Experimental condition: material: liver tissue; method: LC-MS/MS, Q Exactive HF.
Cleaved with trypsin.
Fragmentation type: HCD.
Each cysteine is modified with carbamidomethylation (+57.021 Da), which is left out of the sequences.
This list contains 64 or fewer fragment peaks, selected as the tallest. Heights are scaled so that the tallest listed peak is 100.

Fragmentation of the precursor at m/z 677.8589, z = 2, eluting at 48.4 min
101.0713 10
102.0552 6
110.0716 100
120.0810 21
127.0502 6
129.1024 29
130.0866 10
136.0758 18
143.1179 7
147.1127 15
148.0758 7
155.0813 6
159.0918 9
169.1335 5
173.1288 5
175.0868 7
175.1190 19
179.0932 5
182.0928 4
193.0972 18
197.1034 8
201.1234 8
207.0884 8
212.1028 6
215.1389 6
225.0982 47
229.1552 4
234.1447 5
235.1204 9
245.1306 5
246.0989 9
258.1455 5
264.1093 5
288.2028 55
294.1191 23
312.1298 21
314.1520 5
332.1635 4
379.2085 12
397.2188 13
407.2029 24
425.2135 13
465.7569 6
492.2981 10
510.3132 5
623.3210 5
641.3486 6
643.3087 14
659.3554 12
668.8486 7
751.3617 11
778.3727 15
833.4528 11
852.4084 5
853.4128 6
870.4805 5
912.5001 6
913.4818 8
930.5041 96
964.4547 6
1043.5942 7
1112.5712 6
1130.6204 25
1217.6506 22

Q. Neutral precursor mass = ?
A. 1353.703 Da, from (m/z − 1.00728) × 2.

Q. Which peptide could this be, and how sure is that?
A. HSSIPPLGYDLR, high, 99%

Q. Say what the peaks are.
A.
  110.07 H immonium
  136.08 Y immonium
  173.13 int(SI-CO)
  175.12 y1
  197.10 a2
  201.12 int(SI)
  207.09 b2-H2O
  225.10 b2
  288.20 y2
  294.12 b3-H2O
  312.13 b3
  397.22 a4
  407.20 b4-H2O
  425.21 b4
  465.76 y8^2+
  623.32 y5
  643.31 int(PPLGYD)
  668.85 precursor-H2O^2+
  833.45 y7
  912.50 y8-H2O
  913.48 y8-NH3
  930.50 y8
  1043.59 y9
  1130.62 y10
  1217.65 y11